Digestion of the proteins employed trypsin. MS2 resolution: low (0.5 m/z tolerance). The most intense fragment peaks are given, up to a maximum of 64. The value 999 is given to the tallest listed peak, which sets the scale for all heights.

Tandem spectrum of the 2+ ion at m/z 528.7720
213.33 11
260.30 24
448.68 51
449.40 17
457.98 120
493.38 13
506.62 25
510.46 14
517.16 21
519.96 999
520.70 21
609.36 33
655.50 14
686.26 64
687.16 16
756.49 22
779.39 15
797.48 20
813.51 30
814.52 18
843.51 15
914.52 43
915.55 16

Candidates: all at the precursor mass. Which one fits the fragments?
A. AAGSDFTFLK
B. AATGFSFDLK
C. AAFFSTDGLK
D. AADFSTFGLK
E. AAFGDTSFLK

Answer B: AATGFSFDLK. How many b and y ions match? 6 for A, 9 for B, 5 for C, 5 for D and 5 for E.

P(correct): 0.99
Peak labels: y2 260.30, y5 609.36, y6 756.49, y7 813.51, y8 914.52, y8++ 457.98, b8 797.48, b8-H2O 779.39, precursor-H2O++ 519.96, y7 isotope 814.52, y8 isotope 915.55